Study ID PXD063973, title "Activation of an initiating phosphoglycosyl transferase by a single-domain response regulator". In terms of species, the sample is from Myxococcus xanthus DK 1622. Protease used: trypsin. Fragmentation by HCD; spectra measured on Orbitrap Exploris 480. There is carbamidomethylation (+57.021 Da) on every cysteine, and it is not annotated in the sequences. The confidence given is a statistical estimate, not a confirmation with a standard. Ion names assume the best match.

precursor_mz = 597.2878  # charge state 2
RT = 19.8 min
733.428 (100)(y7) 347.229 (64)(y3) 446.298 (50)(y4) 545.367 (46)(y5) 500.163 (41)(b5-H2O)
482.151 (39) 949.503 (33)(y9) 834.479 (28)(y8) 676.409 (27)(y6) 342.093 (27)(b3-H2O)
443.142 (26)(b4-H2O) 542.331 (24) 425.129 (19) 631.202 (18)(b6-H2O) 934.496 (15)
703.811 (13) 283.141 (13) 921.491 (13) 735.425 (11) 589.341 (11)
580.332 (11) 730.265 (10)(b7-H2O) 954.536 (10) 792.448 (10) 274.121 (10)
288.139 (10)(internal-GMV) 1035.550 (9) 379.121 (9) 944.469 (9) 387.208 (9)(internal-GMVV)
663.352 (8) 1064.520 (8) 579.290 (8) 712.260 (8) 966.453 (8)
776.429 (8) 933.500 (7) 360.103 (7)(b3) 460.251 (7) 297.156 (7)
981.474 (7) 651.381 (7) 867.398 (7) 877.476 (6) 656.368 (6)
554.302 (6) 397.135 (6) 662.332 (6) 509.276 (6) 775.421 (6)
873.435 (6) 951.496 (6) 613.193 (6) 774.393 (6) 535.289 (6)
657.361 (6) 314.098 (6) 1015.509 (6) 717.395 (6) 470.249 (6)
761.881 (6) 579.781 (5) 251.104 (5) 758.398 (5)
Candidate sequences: {"EN[+0.9840]DTGMVVLSK": "secure, 98%"}
Intensity explained: 53% | Bonds covered: 7 of 10 | From protein: Small ribosomal subunit protein bS1 (rpsA, Q1D5U8) | Protein's organism: Myxococcus xanthus | Residues whose order the peaks leave open: E1-N2, L9-K11